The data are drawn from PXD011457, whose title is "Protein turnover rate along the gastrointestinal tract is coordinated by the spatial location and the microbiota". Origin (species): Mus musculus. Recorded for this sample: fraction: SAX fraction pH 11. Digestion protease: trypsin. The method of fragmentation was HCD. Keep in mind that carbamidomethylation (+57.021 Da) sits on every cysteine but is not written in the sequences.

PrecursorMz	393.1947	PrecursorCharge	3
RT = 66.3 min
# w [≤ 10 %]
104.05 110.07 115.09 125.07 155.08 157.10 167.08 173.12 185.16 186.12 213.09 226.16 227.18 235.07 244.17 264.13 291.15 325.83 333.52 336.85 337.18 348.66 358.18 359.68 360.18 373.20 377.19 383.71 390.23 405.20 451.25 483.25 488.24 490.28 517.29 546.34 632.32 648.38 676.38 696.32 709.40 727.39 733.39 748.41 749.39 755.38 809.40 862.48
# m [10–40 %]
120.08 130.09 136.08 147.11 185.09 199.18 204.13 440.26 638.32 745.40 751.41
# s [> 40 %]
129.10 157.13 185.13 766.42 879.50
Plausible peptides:
  DPGVLDRM[+15.9949]MK, 0.55
  DPGVLDRMM[+15.9949]K, 0.45
Protein match: Protein S100-A11 (S100a11, P50543) | Protein positions: 51-60 | Species: Mus musculus | Observed mass: 1176.562 Da
Interpreted peaks for the first candidate:
- immonium M, 104.05
- y1-H2O+, 129.10
- y1-NH3+, 130.09
- y1+, 147.11
- a2+, 185.09
- b2+, 213.09
- y4++, 291.15
- y5++, 348.66
- y6-CH4SO++, 373.20
- b7++, 377.19
- y6++, 405.20
- y8-CH4SO++, 451.25
- y8++, 483.25
- y4-CH4SO+, 517.29
- y5-CH4SO+, 632.32
- y5+, 696.32
- y6-CH4SO+, 745.40
- y6+, 809.40
Likely also present: IAILGYRSVGK [z=3] - b2+ 185.13, y2+ 204.13, y4+ 390.23, y5+ 546.34, y6+ 709.40, y7+ 766.42, y8+ 879.50